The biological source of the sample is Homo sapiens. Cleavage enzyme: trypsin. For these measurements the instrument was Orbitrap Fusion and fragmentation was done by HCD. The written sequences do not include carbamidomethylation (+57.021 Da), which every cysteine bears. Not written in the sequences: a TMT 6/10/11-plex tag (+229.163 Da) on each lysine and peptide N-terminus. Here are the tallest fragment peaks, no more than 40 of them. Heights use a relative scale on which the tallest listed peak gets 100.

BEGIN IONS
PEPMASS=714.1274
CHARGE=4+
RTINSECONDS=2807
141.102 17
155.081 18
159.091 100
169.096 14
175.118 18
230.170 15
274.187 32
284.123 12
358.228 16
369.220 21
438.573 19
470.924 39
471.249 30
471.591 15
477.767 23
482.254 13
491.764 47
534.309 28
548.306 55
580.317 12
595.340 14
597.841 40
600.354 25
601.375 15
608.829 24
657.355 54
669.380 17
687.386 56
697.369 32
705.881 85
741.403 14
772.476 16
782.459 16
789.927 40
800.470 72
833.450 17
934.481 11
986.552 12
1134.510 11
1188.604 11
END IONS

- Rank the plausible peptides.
  QLESLWSDSPAPPGPQAGPPSRPPR
Conf.: firm, 99%
Lower-ranked matches: -

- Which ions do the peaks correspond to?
  141.102 internal PA-CO | 155.081 internal PG | 159.091 Imm-W | 169.096 internal PA | 175.118 y1 | 230.170 cleaved tag | 358.228 b1 | 369.220 y3 | 438.573 y13 3+ | 470.924 y14 3+ | 580.317 y11 2+ | 600.354 b3 | 608.829 y12 2+ | 657.355 y13 2+ | 669.380 b4-H2O | 687.386 b4 | 697.369 y14-NH3 2+ | 705.881 y14 2+ | 741.403 y15 2+ | 772.476 a5 | 782.459 b5-H2O | 789.927 y16 2+ | 800.470 b5 | 833.450 y17 2+ | 934.481 y19 2+ | 986.552 b6 | 1188.604 b8

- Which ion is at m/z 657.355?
  m/z 657.355 is assigned as y13 2+, that is, the last 13 residues (PGPQAGPPSRPPR), charge 2+.